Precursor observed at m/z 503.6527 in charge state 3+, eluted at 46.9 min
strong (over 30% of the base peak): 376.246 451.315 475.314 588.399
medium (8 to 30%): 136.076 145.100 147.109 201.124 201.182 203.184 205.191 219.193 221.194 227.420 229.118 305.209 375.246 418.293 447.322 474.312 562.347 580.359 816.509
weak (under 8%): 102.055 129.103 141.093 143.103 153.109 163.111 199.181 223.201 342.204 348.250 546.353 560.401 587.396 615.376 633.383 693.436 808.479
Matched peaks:
m/z 475.314: b2
m/z 376.246: b1
m/z 588.399: b3
m/z 451.315: y1
m/z 816.509: b5
m/z 580.359: y2
m/z 201.124: int(LD-CO)
m/z 447.322: a2
m/z 229.118: int(LD)
m/z 305.209: cleaved tag
m/z 562.347: y2-H2O
m/z 102.055: E immonium
m/z 693.436: y3
m/z 348.250: a1
m/z 808.479: y4
m/z 560.401: a3
ID: (itraq8)-AVILDLEK(itraq8)
Chance of being right: 90%
Lower-ranked matches: (itraq8)-LGLVEIEK(itraq8) [10%]
Calculated mass: 1507.9435 Da | Precursor error: -4.8 ppm | Bond coverage: 7 of 7 | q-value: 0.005 | Source protein: Early endosome antigen 1 (EEA1, A0A452FJ03) | Location: 926-933

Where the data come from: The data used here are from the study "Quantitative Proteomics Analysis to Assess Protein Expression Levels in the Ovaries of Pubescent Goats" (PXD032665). The sample under study is from Capra hircus. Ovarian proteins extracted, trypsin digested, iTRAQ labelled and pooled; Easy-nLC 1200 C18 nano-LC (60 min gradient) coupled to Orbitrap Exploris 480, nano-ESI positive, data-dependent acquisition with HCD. Recorded for this sample: strain: Anhui white goat; material: ovary; itraq mix: prepubertal and pubertal ovaries. Proteins were subjected to digestion with trypsin.